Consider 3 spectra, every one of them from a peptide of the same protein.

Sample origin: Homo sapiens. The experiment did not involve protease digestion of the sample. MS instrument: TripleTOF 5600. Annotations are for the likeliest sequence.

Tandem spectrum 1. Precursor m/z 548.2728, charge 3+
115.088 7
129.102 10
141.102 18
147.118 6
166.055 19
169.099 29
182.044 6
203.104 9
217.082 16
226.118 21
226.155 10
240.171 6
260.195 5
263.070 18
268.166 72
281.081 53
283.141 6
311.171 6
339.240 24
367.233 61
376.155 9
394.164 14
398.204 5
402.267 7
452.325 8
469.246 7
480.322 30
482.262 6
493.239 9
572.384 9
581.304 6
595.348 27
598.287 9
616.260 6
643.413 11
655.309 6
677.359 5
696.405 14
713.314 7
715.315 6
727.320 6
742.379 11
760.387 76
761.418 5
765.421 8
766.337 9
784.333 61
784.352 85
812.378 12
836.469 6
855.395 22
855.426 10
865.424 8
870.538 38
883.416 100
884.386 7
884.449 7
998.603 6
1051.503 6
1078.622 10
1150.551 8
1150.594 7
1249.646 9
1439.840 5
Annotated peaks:
m/z 166.055: y1 +M(ox)
m/z 281.081: y2 +D
m/z 394.164: y3 +I
m/z 493.239: y4 +V
m/z 760.387: y7 +PAV
m/z 169.099: b2 +AP
m/z 469.246: b5 +KGD
m/z 598.287: b6 +E
m/z 727.320: b7 +E
m/z 784.352: b8 +G
m/z 883.416: b9 +V
m/z 1051.503: b11 +PA
m/z 1150.594: b12 +V
m/z 1249.646: b13 +V
m/z 217.082: y2-64
m/z 263.070: y2-18
m/z 376.155: y3-18
m/z 742.379: y7-18
m/z 226.118: b5-18^2+
m/z 766.337: b8-18
m/z 141.102: a2
m/z 855.426: a9
m/z 226.155: internal-PK
m/z 268.166: internal-VPA
m/z 367.233: internal-VPAV
m/z 398.204: internal-PKGD
m/z 480.322: internal-PAVVI
m/z 595.348: internal-PAVVID
Top hit: APKGDEEGVPAVVIDM(ox)
Est. probability: 99%

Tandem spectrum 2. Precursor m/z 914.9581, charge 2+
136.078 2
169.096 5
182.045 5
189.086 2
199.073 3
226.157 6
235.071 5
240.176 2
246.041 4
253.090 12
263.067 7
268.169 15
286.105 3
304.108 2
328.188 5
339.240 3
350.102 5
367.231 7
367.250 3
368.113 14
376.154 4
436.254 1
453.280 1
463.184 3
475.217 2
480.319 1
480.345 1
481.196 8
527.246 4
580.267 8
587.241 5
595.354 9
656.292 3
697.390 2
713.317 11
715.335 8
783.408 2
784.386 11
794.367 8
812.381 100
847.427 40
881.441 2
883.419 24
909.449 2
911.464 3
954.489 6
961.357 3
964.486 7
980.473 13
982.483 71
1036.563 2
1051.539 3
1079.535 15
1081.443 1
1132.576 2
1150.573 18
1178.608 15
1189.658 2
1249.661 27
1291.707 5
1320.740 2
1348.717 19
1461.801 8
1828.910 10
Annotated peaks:
m/z 253.090: y2 +M(ox)S
m/z 368.113: y3 +D
m/z 481.196: y4 +I
m/z 580.267: y5 +V
m/z 847.427: y8 +PAV
m/z 1132.576: y11 +EGV
m/z 268.169: b3 +VAP
m/z 453.280: b5 +KG
m/z 883.419: b9
m/z 982.483: b10 +V
m/z 1079.535: b11 +P
m/z 1150.573: b12 +A
m/z 1249.661: b13 +V
m/z 1348.717: b14 +V
m/z 1461.801: b15 +I
m/z 189.086: y2-64
m/z 235.071: y2-18
m/z 350.102: y3-18
m/z 463.184: y4-18
m/z 436.254: b5-17
m/z 964.486: b10-18
m/z 954.489: a10
m/z 1051.539: a11
m/z 1828.910: parent
m/z 169.096: internal-AP
m/z 226.157: internal-PK
m/z 328.188: internal-VID
m/z 376.154: internal-IDM(ox)
m/z 480.319: internal-PAVVI
m/z 527.246: internal-PKGDE
m/z 656.292: internal-PKGDEE
Top hit: VAPKGDEEGVPAVVIDM(ox)S
Est. probability: 99%

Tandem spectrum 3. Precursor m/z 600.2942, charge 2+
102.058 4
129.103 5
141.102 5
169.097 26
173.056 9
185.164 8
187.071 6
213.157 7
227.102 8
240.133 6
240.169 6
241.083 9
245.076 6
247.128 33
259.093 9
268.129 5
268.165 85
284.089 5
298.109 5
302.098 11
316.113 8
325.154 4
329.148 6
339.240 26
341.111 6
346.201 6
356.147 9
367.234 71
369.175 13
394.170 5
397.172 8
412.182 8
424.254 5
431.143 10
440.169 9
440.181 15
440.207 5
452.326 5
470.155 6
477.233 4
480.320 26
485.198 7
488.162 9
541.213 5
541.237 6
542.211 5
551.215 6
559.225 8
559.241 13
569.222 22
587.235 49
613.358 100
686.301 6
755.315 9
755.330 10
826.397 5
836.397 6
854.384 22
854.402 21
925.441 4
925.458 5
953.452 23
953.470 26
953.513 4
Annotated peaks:
m/z 247.128: y2 +ID
m/z 346.201: y3 +V
m/z 613.358: y6 +PAV
m/z 173.056: b2 +GD
m/z 302.098: b3 +E
m/z 431.143: b4 +E
m/z 488.162: b5 +G
m/z 587.235: b6 +V
m/z 755.315: b8 +PA
m/z 854.384: b9 +V
m/z 953.452: b10 +V
m/z 284.089: b3-18
m/z 470.155: b5-18
m/z 569.222: b6-18
m/z 826.397: a9
m/z 925.458: a10
m/z 268.165: internal-VPA
m/z 316.113: internal-EEG
m/z 367.234: internal-VPAV
m/z 480.320: internal-PAVVI
Top hit: GDEEGVPAVVID
Est. probability: 99%

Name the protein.
Plastin-2 (LCP1, P13796).

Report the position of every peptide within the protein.
VAPKGDEEGVPAVVIDMS (306-323), APKGDEEGVPAVVIDM (307-322), GDEEGVPAVVID (310-321).

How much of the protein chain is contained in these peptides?
18 of 627 amino acid residues (3%).